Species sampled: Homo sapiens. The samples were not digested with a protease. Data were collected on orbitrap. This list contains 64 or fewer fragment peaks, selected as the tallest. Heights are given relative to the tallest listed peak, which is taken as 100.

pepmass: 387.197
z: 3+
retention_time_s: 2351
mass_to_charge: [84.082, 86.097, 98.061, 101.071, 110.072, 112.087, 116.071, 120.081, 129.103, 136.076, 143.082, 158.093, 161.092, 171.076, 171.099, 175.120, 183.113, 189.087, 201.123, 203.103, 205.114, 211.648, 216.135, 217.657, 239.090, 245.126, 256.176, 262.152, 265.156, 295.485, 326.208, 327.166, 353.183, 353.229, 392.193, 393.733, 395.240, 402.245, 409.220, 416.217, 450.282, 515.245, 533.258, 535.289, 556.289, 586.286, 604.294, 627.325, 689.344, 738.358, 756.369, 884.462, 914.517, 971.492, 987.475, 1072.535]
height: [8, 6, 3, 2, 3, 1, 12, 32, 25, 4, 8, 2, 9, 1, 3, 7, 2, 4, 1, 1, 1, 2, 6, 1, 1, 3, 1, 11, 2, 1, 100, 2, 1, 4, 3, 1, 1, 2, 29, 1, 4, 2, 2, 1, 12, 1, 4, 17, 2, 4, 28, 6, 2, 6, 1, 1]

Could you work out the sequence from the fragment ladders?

The 3+ precursor at m/z 387.197 corresponds to a neutral mass of 1158.569 Da.

y series, read from the C-terminus, beginning at water plus a proton (19.018):
y1 175.120: +156.102 = R
y2 262.152: +87.032 = S
y3 409.220: +147.068 = F
y4 556.289: +147.069 = F
y5 627.325: +71.036 = A
y6 756.369: +129.044 = E
y7 884.462: +128.093 = K
y8 971.492: +87.030 = S
y9 1072.535: +101.043 = T
What is left from the last y ion to MH+: 87.04 = S

b ions in order from the N-terminus, measured from a proton (1.007):
b2 189.087: +188.080 = a gap that may be G + M, or S + T (this step gives no order)
b? 533.258: +344.171 = residues not identified by this step
b? 604.294: +71.036 = A

STSKEAFFSR is the matched peptide, and its calculated mass is 1158.567 Da.

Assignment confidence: firm, 99%
Annotation: {"immonium F": 120.08, "y3": 409.22, "y6": 756.37, "y5": 627.33, "y4": 556.29, "y2": 262.15, "a2": 161.09, "immonium K-NH3": 84.08, "y1": 175.12, "y7": 884.46, "y8": 971.49, "int SK": 216.14, "b2": 189.09, "b6": 604.29, "y6-H2O": 738.36, "y2-NH3": 245.13, "y3-NH3": 392.19, "b5": 533.26, "b5-H2O": 515.25, "y1-NH3": 158.09, "b2-H2O": 171.08, "y9": 1072.54, "y3^2+": 205.11, "b6-H2O": 586.29, "int SKEA": 416.22, "immonium R-NH3": 112.09}